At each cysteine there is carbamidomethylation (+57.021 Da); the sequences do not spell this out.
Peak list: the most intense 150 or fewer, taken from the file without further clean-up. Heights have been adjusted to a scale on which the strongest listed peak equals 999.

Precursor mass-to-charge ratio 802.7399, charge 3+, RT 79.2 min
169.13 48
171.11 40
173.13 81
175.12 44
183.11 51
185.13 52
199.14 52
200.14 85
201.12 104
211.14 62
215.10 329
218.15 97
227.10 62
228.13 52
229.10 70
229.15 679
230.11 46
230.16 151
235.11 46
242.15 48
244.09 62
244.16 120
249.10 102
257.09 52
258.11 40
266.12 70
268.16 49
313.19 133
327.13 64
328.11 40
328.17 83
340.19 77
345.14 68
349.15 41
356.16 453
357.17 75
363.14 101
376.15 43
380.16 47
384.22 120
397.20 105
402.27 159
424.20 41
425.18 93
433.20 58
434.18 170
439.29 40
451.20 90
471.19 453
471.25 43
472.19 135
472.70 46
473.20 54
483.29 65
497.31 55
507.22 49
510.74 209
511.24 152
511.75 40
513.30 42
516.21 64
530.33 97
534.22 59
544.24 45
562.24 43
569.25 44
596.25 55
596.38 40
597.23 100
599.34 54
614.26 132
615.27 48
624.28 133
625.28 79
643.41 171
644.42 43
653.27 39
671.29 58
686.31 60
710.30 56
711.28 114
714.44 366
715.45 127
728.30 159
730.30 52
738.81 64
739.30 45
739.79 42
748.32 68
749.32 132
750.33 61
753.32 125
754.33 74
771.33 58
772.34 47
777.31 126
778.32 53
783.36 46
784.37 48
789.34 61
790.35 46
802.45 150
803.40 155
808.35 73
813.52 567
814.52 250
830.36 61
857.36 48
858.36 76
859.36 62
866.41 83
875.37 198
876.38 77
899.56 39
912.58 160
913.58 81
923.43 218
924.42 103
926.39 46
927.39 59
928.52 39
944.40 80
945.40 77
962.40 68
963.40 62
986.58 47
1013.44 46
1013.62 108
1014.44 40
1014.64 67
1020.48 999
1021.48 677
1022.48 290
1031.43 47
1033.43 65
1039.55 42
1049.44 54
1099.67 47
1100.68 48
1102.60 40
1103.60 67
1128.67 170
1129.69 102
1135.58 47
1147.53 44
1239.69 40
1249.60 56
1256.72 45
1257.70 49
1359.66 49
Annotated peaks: {"813.52": "y8", "714.44": "y7", "814.52": "y8 iso1", "875.37": "b8", "643.41": "y6", "434.18": "b4-NH3", "1128.67": "y11", "912.58": "y9", "402.27": "y4", "728.30": "b7", "313.19": "internal-ALQ", "614.26": "b5", "715.45": "y7 iso1", "384.22": "internal-ALQA", "711.28": "b7-NH3", "1013.62": "y10", "201.12": "y2-NH3", "249.10": "b2-NH3", "363.14": "b3-NH3", "218.15": "y2", "530.33": "y5", "451.20": "b4", "200.14": "y2-H2O", "913.58": "y9 iso1", "944.40": "b9-H2O", "945.40": "b9-H2O iso1", "876.38": "b8 iso1", "858.36": "b8-NH3", "266.12": "b2", "962.40": "b9", "345.14": "internal-TQD", "327.13": "internal-TQD-H2O", "738.81": "b14-H2O++", "963.40": "b9 iso1", "859.36": "b8-NH3 iso1", "671.29": "b6", "433.20": "b4-H2O", "710.30": "b7-H2O", "596.25": "b5-H2O", "1049.44": "b10", "857.36": "b8-H2O", "380.16": "b3", "1031.43": "b10-H2O", "472.70": "b9-H2O++", "739.30": "b14-H2O++ iso1", "1256.72": "y12", "644.42": "y6 iso1", "513.30": "y5-NH3", "349.15": "internal-NAY", "1239.69": "y12-NH3", "653.27": "b6-H2O"}
Sequences that fit:
1. QHNAYGGFSSTQDTVVALQALAK [near certain, 99%]
Molecular formula: C105H164N30O35
Calculated monoisotopic mass: 2405.1975 Da
Backbone bonds with an ion: 19 of 22
Source protein: Alpha-2-macroglobulin-like protein 1 (A2ML1, A8K2U0)
Protein's organism: Homo sapiens
Precursor neutral mass: 2405.198 Da
Order not fixed by the main ion series: Q1-H2, A20-L21, A22-K23

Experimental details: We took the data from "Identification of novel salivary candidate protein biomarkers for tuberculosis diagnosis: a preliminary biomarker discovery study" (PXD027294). Organism of origin: Homo sapiens. Salivary proteins methanol/chloroform precipitated, FASP trypsin digestion, C18 desalting; nanoLC C18 (60 min 6-40% acetonitrile gradient) on Q Exactive Orbitrap, top-10 data-dependent acquisition, positive mode. Conditions of this sample: material: saliva. Proteolysis: trypsin. MS instrument: Q Exactive | fragmentation: HCD.